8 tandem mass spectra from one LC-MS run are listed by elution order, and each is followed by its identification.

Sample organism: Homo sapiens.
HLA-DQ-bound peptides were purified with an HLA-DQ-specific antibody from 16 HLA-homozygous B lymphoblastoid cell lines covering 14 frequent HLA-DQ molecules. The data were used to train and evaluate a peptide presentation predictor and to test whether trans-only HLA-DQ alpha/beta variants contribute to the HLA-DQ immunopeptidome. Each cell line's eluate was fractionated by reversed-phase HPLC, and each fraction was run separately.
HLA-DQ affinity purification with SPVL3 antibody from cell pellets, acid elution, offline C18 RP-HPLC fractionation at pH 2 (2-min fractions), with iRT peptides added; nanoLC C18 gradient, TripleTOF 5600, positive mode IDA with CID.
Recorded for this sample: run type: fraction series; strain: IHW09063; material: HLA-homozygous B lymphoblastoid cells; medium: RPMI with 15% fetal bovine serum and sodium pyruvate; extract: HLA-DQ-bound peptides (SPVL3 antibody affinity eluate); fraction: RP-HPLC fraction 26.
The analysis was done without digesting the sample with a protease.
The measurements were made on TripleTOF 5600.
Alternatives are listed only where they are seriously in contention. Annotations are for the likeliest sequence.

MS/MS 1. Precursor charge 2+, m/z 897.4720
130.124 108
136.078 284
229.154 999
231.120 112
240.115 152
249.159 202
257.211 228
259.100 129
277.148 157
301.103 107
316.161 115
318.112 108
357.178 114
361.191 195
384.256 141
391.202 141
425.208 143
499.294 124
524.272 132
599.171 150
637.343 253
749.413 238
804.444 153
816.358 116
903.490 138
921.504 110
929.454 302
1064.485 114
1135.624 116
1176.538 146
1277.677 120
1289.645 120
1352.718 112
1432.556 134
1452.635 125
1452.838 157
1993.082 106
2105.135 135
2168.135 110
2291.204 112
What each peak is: 229.154 y2, 391.202 b3, 637.343 b5, 921.504 b8, 1135.624 b10, 804.444 b7-H2O, 249.159 a2, 361.191 internal NFV, 136.078 imm. Y
Best match: YLNFVKGVVDSDDLPL
ID confidence: 90%
Competing matches: nothing close

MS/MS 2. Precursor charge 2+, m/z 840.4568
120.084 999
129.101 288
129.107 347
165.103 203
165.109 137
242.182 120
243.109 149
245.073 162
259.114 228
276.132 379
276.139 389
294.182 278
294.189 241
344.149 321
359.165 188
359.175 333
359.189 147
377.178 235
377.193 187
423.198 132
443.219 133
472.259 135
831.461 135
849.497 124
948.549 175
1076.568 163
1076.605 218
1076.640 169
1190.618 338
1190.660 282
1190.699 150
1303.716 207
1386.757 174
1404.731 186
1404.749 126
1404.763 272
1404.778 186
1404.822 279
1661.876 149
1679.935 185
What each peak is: 294.182 y2, 948.549 y8, 1076.605 y10, 1190.660 y11, 1303.716 y12, 1404.778 y13, 276.132 b2, 377.178 b3, 1386.757 y13-H2O, 359.175 b3-H2O, 472.259 b4-H2O, 831.461 prec-H2O^2, 243.109 internal NGA, 344.149 internal VDE
Best match: FQTLNGAVDEVVLKF
ID confidence: 90%
Competing matches: nothing close

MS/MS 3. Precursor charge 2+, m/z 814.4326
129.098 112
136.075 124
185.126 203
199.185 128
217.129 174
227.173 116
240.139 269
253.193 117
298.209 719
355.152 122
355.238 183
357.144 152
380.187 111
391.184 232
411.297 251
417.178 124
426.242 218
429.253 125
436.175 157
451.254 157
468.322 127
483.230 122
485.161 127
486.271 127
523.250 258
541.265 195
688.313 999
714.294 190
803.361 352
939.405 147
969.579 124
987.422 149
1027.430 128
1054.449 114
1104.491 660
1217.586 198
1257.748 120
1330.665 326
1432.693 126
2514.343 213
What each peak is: 391.184 y3, 688.313 y6, 1104.491 y10, 1217.586 y11, 1330.665 y12, 185.126 b2, 298.209 b3, 411.297 b4, 417.178 internal GMLD, 541.265 internal PAEKD
Best match: LAILLGMLDPAEKDE
ID confidence: 90%
Competing matches: nothing close

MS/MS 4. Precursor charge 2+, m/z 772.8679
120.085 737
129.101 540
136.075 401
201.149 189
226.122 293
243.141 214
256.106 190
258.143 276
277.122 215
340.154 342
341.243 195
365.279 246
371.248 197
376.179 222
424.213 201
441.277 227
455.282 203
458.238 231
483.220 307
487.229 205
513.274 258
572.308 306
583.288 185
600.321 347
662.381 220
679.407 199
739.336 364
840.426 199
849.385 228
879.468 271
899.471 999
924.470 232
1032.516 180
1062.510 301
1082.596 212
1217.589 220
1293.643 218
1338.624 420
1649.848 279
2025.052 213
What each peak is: 600.321 b5, 899.471 b8, 1062.510 b9, 1338.624 b11, 583.288 b5-NH3, 487.229 internal PQNF, 136.075 imm. Y
Best match: IPQNFIADYFETS
ID confidence: 90%
Competing matches: nothing close

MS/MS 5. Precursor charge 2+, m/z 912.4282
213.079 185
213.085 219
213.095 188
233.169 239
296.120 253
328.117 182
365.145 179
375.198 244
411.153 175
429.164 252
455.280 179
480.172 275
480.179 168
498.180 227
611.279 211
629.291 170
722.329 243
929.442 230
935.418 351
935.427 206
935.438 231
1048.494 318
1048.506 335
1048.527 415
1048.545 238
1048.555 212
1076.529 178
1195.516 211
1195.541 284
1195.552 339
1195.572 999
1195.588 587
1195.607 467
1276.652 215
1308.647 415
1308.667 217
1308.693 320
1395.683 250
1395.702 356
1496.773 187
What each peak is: 935.427 y8, 1048.506 y9, 1195.572 y10, 1308.667 y11, 1395.702 y12, 213.085 b2, 328.117 b3, 429.164 b4, 411.153 b4-H2O, 498.180 b5-H2O, 611.279 b6-H2O
Best match: DPDTSLFINVCRDIDT
ID confidence: 90%
Competing matches: nothing close

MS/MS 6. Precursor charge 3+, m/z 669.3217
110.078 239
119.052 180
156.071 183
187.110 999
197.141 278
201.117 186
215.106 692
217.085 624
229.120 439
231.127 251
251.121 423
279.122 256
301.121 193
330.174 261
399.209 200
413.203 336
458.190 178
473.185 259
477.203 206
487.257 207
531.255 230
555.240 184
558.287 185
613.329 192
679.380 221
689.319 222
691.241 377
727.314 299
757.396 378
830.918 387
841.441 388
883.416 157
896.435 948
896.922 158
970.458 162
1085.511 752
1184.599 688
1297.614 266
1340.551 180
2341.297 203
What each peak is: 399.209 y3, 613.329 y5, 841.441 y7, 1085.511 y9, 1184.599 y10, 830.918 y14^2, 896.435 y15^2, 215.106 b2, 187.110 a2
Best match: DVMFSELVDELDLTDKH
ID confidence: 90%
Competing matches: nothing close

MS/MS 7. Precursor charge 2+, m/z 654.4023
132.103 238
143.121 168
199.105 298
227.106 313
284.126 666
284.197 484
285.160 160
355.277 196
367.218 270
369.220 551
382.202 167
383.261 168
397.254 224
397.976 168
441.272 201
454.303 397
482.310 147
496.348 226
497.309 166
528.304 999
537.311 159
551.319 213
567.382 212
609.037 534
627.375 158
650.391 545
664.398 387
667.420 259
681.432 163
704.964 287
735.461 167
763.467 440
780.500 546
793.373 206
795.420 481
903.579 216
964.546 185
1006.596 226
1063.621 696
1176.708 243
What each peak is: 132.103 y1, 528.304 y5, 627.375 y6, 284.197 b3, 496.348 b5, 567.382 b6, 681.432 b7, 780.500 b8, 1006.596 b10, 1063.621 b11, 1176.708 b12, 795.420 y8-NH3, 664.398 b7-NH3, 763.467 b8-NH3, 284.126 internal PEG
Best match: IGIIVANVPEGLL
ID confidence: 99%
Competing matches: nothing close

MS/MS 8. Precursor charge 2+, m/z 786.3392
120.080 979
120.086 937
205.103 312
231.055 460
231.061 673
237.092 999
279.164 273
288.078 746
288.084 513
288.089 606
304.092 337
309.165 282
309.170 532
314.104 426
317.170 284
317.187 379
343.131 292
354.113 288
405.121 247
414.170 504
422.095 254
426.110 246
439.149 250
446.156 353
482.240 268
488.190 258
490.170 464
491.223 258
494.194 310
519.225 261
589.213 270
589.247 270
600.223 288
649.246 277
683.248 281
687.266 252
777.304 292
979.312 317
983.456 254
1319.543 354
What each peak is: 983.456 y9, 231.061 b2, 288.084 b3, 490.170 b5, 120.080 imm. F
Best match: DDGMAVATGSWDSFL
ID confidence: 90%
Competing matches: nothing close